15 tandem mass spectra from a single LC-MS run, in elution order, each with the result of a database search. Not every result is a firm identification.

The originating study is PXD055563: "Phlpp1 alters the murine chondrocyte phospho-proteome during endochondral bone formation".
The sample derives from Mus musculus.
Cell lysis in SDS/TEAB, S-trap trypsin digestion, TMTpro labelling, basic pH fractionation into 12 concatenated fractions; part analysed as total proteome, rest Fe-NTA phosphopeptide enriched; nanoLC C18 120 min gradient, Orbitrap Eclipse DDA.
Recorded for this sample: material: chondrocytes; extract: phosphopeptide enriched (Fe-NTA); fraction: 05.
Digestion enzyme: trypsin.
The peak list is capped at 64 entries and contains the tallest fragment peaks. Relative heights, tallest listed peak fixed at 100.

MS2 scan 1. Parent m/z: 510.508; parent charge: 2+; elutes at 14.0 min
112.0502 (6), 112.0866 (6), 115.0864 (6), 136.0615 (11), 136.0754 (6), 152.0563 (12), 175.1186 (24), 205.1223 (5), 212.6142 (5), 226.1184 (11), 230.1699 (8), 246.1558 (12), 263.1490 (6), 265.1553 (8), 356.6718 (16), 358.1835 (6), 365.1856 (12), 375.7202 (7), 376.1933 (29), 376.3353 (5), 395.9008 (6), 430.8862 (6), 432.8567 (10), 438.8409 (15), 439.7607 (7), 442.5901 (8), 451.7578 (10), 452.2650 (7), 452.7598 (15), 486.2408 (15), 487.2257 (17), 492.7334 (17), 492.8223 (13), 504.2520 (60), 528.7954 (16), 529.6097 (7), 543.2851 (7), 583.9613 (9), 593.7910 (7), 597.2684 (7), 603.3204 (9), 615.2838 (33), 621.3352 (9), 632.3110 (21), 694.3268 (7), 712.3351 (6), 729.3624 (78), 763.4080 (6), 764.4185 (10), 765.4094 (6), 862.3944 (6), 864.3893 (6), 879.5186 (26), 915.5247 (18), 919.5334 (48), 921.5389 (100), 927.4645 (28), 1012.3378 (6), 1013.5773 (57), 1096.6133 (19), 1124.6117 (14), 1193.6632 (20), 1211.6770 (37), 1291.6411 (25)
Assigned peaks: no assignments
Possible sequences: no peptide assigned

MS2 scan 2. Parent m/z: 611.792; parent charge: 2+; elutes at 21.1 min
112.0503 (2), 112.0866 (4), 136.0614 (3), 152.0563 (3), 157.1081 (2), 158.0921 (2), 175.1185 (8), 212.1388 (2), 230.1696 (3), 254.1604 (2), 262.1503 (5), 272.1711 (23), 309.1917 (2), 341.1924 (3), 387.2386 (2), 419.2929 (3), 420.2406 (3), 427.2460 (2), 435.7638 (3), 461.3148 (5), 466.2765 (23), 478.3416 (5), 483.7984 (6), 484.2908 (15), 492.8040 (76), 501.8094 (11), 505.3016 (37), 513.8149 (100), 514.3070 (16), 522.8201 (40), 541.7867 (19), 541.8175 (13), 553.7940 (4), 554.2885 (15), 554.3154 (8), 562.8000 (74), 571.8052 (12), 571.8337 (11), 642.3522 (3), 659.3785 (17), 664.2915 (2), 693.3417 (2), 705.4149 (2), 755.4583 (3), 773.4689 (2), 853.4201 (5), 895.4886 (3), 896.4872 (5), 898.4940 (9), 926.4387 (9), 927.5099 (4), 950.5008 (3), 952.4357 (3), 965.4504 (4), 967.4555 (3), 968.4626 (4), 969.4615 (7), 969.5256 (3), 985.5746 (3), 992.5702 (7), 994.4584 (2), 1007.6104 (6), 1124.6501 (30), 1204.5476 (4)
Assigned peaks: no assignments
Possible sequences: not identified

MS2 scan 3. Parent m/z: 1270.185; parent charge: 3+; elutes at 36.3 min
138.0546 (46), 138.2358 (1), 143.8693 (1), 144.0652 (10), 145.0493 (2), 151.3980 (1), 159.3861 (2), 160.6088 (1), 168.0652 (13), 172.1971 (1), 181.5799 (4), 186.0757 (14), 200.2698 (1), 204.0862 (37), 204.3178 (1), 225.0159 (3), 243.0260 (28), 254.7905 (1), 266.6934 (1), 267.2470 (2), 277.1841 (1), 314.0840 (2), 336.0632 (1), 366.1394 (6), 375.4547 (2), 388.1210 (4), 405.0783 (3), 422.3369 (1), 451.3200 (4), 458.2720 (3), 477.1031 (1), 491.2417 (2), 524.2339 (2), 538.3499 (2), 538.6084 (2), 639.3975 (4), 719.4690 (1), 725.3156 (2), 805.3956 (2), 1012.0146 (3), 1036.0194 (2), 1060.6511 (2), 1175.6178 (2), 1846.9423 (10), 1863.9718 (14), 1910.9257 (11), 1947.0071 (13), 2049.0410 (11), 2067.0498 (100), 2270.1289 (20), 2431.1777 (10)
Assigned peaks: no assignments
Possible sequences: no confident match

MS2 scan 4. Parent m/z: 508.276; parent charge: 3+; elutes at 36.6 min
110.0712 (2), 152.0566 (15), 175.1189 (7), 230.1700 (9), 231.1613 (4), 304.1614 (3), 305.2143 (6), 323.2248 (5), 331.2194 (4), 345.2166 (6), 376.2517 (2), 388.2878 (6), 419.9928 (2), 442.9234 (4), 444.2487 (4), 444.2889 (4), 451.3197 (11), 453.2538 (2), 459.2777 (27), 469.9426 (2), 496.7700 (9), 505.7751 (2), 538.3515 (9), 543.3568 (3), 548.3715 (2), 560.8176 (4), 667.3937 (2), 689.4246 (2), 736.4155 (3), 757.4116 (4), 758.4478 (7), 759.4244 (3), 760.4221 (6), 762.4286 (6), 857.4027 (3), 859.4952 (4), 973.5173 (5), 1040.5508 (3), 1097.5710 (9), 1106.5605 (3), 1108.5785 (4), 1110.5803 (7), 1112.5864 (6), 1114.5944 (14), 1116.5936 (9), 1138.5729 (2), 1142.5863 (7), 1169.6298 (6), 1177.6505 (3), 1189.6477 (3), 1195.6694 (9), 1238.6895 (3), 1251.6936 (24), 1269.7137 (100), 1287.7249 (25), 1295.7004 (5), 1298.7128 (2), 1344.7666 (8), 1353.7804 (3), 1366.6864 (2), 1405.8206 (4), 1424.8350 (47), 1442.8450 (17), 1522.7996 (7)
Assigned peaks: [(451.3197, "y1"), (538.3515, "y2"), (667.3937, "y3"), (231.1613, "b1²⁺"), (689.4246, "b3"), (345.2166, "b3²⁺"), (736.4155, "y4-H3PO4"), (543.3568, "b2-NH3"), (758.4478, "b4-H3PO4"), (444.2487, "b5-H3PO4²⁺"), (305.2143, "cleaved tag")]
Possible sequences: {"(+304.21)-RVES(+79.97)ESK(+304.21)": "low"}

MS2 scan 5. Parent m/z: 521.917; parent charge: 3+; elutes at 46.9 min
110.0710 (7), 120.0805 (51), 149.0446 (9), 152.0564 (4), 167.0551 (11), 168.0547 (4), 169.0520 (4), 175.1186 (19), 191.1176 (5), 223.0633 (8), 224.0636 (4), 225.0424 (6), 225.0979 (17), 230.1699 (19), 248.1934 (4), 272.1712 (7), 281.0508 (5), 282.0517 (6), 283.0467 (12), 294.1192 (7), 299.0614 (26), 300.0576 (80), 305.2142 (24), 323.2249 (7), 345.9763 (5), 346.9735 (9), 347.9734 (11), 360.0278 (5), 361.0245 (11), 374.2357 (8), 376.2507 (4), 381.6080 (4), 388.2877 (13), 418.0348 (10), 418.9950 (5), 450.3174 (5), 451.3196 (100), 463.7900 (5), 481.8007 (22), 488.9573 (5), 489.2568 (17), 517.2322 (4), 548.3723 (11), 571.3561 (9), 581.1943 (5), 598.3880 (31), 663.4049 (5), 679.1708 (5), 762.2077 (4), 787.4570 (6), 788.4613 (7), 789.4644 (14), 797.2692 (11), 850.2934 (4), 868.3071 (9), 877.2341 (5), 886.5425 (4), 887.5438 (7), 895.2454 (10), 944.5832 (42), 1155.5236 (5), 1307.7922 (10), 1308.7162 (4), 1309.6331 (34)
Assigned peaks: no assignments
Possible sequences: none found

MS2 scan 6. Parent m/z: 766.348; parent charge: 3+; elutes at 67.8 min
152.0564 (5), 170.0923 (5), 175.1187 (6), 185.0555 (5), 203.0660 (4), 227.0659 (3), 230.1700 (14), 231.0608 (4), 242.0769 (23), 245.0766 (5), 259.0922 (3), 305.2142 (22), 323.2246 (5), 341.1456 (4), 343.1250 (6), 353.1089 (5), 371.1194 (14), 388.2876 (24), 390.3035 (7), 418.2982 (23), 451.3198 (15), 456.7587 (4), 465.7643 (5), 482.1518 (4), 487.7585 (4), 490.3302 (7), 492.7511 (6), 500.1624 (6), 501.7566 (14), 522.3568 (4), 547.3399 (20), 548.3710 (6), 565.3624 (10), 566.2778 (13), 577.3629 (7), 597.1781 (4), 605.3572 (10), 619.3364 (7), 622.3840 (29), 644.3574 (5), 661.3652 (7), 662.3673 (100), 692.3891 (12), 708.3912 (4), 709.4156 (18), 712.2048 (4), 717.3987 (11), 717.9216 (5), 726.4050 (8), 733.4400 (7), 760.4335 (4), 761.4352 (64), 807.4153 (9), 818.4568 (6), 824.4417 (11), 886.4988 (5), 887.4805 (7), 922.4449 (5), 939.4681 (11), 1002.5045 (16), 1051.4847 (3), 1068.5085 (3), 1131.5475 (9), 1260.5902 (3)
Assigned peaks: no assignments
Possible sequences: no confident match

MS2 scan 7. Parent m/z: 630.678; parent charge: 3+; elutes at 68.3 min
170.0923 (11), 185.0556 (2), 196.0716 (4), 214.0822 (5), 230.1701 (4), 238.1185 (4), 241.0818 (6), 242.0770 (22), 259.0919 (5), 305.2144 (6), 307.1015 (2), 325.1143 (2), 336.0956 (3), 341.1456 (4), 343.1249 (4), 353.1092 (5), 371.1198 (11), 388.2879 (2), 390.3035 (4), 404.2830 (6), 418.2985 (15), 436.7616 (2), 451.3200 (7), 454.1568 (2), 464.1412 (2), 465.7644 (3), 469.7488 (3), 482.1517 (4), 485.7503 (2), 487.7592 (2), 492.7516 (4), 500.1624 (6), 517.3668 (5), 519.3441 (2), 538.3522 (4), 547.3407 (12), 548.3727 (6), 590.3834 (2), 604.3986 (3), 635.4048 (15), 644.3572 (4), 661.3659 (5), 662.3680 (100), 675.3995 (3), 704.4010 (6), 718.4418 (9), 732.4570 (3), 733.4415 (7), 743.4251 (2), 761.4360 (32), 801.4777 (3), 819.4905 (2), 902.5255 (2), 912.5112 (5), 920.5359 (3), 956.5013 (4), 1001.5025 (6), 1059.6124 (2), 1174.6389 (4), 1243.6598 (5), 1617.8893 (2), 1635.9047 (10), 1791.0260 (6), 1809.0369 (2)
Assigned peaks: [(451.3200, "y1"), (538.3522, "y2"), (635.4048, "y3"), (485.7503, "y6²⁺"), (404.2830, "b1"), (517.3668, "b2"), (604.3986, "b3"), (732.4570, "b4"), (819.4905, "b5"), (920.5359, "b6"), (718.4418, "y4-H3PO4"), (436.7616, "y6-H3PO4²⁺"), (801.4777, "b5-H2O"), (902.5255, "b6-H2O"), (305.2144, "cleaved tag")]
Possible sequences: {"(+304.21)-VLSQSTPGT(+79.97)PSK(+304.21)": "high"}
PTMs: a TMTpro tag on the N-terminus, phosphorylation on T9 and a TMTpro tag on K12 | Bond coverage: 9 of 11 | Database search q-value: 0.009

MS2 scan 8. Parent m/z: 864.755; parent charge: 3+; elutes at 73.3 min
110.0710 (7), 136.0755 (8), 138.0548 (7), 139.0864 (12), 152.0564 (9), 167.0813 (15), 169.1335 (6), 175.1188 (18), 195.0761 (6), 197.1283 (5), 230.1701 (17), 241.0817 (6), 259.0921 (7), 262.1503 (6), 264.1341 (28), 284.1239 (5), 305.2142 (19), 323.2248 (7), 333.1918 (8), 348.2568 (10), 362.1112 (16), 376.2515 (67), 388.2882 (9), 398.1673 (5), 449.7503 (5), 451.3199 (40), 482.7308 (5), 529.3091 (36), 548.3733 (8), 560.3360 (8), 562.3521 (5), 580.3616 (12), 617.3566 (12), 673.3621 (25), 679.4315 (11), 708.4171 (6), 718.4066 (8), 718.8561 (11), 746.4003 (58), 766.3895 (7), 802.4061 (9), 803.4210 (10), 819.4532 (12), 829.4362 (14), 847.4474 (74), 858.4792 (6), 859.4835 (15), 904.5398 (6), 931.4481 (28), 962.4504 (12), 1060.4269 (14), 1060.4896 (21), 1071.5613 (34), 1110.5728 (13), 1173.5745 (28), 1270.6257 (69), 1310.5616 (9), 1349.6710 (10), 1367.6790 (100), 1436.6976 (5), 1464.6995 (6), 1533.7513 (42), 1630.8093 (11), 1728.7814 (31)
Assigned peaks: no assignments
Possible sequences: no peptide assigned

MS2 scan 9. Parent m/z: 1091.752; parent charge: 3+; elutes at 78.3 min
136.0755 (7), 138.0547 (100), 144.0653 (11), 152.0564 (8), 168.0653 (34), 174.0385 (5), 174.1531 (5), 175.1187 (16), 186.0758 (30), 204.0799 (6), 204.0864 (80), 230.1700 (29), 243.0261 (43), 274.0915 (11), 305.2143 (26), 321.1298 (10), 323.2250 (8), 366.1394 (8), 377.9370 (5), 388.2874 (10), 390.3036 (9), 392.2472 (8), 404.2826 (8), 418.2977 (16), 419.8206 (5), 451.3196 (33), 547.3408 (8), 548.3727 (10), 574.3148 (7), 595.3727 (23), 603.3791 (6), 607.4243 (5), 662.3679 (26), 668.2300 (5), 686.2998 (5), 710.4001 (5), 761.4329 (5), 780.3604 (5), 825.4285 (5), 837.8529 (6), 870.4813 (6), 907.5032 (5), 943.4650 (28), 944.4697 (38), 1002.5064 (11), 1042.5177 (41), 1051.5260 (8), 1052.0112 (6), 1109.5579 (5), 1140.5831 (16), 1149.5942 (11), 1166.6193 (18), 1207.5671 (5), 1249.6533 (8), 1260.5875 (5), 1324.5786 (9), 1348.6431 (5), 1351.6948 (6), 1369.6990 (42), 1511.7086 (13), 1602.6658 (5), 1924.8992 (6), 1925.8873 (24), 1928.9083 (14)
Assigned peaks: no assignments
Possible sequences: unassigned

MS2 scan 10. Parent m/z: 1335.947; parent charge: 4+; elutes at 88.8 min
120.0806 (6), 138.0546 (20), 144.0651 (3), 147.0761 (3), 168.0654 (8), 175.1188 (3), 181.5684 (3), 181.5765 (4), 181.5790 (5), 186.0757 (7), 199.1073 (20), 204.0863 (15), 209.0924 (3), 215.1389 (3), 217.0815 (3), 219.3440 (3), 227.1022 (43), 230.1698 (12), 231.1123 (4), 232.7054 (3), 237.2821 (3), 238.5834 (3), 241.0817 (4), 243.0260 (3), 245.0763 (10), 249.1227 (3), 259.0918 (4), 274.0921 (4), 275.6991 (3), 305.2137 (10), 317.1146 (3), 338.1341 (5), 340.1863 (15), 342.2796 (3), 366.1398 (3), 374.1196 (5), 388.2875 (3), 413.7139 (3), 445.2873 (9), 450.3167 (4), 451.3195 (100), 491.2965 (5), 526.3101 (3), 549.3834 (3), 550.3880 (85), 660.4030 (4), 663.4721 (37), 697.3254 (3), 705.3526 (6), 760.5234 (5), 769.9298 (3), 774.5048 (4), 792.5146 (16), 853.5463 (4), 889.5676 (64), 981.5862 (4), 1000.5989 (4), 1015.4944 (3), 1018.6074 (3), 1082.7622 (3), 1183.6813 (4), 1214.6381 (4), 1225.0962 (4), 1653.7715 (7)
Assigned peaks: no assignments
Possible sequences: not identified

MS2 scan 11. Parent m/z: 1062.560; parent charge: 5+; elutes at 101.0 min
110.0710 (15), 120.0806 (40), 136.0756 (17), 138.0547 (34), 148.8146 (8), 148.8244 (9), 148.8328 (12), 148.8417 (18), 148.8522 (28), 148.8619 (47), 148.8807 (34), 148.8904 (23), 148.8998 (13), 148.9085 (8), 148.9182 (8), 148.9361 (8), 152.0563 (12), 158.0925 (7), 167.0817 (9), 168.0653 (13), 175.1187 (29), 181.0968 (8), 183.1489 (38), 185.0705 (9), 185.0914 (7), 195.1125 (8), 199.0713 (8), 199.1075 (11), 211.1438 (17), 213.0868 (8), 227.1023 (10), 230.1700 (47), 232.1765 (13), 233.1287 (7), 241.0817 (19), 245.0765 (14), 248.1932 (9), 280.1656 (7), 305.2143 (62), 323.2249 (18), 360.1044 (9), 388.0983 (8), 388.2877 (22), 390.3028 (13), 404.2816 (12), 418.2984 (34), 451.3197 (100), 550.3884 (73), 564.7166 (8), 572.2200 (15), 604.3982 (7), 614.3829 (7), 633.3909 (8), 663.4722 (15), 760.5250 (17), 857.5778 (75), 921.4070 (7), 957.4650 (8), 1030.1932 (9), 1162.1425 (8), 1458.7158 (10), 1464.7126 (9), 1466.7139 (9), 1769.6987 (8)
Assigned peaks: no assignments
Possible sequences: none found

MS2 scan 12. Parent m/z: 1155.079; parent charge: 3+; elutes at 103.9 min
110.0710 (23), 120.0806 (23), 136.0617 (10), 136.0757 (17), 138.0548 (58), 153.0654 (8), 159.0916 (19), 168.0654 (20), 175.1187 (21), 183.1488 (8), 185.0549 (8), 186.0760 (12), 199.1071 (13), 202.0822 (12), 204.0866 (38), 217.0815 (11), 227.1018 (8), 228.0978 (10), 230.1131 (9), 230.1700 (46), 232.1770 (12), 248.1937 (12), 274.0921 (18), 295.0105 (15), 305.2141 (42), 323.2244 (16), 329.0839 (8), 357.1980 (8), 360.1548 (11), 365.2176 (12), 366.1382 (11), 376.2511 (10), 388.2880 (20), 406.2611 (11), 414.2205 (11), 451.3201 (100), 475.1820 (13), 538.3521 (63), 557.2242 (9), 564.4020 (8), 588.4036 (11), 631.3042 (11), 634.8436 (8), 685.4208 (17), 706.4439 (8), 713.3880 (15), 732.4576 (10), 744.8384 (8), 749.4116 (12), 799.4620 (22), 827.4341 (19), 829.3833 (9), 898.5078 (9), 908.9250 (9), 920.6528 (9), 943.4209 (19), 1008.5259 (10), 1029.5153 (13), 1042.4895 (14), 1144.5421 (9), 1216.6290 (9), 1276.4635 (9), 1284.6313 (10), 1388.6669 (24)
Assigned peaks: no assignments
Possible sequences: not identified

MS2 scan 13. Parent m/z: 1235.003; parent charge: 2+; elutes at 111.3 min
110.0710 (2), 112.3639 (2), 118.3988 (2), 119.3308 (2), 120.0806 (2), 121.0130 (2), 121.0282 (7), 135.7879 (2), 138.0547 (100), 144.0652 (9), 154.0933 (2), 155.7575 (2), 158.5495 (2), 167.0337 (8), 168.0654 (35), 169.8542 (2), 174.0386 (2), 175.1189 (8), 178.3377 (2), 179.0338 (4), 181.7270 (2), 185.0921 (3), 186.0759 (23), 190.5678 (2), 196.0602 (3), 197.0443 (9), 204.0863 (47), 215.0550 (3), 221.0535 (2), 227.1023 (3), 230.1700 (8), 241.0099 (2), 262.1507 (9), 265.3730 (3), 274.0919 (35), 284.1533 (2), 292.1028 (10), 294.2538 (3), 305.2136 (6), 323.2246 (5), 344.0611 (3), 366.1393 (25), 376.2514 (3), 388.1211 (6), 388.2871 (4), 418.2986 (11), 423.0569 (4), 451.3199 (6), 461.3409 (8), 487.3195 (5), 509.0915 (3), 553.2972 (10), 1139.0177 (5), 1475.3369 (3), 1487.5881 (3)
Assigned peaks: no assignments
Possible sequences: no reliable match

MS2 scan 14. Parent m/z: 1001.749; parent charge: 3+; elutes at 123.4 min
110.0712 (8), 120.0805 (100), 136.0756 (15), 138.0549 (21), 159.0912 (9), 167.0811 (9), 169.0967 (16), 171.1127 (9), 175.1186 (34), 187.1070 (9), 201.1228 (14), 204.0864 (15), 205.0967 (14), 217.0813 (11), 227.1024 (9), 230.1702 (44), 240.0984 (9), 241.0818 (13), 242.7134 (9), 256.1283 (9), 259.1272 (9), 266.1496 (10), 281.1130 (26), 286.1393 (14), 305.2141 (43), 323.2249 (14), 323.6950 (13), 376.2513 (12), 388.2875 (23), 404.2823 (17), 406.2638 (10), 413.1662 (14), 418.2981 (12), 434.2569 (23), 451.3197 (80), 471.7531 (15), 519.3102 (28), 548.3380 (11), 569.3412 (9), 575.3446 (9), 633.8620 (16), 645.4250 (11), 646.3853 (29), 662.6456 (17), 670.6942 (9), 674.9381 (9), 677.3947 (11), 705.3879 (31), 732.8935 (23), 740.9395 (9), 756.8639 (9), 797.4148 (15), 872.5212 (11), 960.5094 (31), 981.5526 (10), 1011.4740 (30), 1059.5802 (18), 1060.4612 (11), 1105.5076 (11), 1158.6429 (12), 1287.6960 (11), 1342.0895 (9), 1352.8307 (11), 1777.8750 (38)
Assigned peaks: no assignments
Possible sequences: none found

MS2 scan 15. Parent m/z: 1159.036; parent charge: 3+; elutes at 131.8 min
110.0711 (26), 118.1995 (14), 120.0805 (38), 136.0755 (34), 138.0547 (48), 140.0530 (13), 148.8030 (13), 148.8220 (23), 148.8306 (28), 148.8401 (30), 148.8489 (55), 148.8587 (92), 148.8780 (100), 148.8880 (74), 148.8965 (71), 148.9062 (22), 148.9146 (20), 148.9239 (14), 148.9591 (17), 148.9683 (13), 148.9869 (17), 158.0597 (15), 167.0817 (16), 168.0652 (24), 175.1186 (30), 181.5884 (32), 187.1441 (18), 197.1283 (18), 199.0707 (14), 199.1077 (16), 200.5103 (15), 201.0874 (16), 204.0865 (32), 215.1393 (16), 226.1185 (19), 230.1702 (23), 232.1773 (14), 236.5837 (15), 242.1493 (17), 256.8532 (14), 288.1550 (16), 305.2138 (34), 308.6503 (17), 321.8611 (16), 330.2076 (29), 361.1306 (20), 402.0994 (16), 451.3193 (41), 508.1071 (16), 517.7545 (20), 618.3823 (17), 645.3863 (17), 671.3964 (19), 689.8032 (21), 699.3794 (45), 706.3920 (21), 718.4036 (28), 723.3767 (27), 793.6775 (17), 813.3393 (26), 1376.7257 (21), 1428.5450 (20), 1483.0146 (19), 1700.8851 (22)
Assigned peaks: no assignments
Possible sequences: unknown